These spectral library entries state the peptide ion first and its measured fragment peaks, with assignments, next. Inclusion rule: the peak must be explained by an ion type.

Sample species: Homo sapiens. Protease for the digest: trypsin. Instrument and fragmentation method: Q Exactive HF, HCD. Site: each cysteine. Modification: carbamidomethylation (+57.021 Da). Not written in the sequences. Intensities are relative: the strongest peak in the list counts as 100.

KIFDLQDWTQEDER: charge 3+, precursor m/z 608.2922
101.071 29 immonium Q
102.055 15 immonium E
120.081 82 immonium F
159.092 100 immonium W
175.119 50 y1
201.124 26 internal-DL-CO
229.117 11 internal-DL
230.113 14 internal-TQ
235.107 14 internal-FD-CO
242.149 9 internal-LQ
244.092 9 internal-QD
263.103 17 internal-FD
304.161 66 y2
419.189 14 y3
504.286 15 b4
548.230 32 y4
617.367 17 b5
676.288 52 y5
745.428 11 b6
777.338 77 y6
860.452 46 b7
963.417 14 y7
1078.447 15 y8
Match confidence: secure

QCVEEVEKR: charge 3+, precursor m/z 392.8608
101.071 17 a1
102.055 96 immonium E
112.087 11 immonium R-NH3
158.092 19 y1-NH3
175.119 100 y1
272.070 17 b2-NH3
303.214 30 y2
321.683 15 y5-H2O(2+)
386.204 29 y6-H2O(2+)
386.856 18 precursor-H2O(3+)
395.208 14 y6(2+)
432.255 29 y3
499.197 14 b4-H2O
531.325 21 y4
628.240 13 b5-H2O
660.371 20 y5
789.410 14 y6
Match confidence: secure

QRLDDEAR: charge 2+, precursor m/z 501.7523
101.071 18 a1
102.055 10 immonium E
112.087 10 immonium R-NH3
158.092 26 y1-NH3
175.119 59 y1
246.156 100 y2
268.141 13 b2-NH3
285.166 11 b2
375.198 46 y3
490.226 19 y4
492.746 65 precursor-H2O(2+)
493.242 70 precursor-NH3(2+)
513.276 19 b4
605.249 17 y5
610.292 7 b5-H2O
611.283 8 b5-NH3
628.305 46 b5
718.338 27 y6
729.348 8 a6
739.339 7 b6-H2O
740.326 7 b6-NH3
757.347 36 b6
828.388 11 b7
Match confidence: secure

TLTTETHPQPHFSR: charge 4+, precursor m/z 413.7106
101.071 22 immonium Q
102.055 9 immonium E
110.072 35 immonium H
120.081 43 immonium F
158.092 7 y1-NH3
175.121 19 y1
187.144 100 a2
215.139 14 b2
322.168 7 y5(2+)
409.219 11 y3
434.726 13 y7(2+)
503.252 9 y8(2+)
618.301 7 y10(2+)
643.331 38 y5
668.830 8 y11(2+)
868.441 35 y7
Match confidence: secure

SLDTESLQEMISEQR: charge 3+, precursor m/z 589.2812
101.071 25 immonium Q
102.055 19 immonium E
104.053 39 immonium M
173.128 100 a2
175.119 44 y1
183.113 16 b2-H2O
201.123 47 b2
303.177 27 y2
432.216 11 y3
519.251 93 y4
528.232 14 b5-H2O
615.268 14 b6-H2O
632.336 56 y5
666.318 14 y11-H2O(2+)
763.381 32 y6
892.419 37 y7
1003.453 12 b9
1020.482 17 y8
Match confidence: secure